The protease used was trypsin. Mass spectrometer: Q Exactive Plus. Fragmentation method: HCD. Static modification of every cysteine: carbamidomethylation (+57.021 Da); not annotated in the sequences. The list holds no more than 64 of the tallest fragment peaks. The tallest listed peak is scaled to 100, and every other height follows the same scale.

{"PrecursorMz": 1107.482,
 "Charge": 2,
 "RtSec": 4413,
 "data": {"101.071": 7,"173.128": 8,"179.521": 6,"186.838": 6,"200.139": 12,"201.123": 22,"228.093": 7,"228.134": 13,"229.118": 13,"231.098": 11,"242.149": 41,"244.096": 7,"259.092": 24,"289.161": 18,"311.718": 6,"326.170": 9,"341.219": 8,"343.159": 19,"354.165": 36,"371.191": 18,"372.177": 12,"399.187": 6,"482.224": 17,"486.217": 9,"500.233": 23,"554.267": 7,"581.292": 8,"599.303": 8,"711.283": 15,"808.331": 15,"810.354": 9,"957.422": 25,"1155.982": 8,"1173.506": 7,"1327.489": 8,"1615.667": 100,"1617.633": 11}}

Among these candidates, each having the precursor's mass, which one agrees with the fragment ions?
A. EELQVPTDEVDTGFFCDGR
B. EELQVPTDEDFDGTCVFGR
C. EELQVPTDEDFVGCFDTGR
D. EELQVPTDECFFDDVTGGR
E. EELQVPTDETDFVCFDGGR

E (EELQVPTDETDFVCFDGGR). b and y ion matches: 7 for A, 7 for B, 7 for C, 8 for D and 11 for E.

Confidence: near certain, 99%
Matched peaks: y3 = 289.161; y6 = 711.283; y7 = 810.354; y8 = 957.422; y10 = 1173.506; y14 = 1615.667; y14(2+) = 808.331; b2 = 259.092; b3 = 372.177; b4 = 500.233; b5 = 599.303; b3-H2O = 354.165; b4-H2O = 482.224; b5-H2O = 581.292; a2 = 231.098; int QV-CO = 200.139; int QV = 228.134; int LQ = 242.149; int LQV = 341.219; int ELQ = 371.191; imm Q = 101.071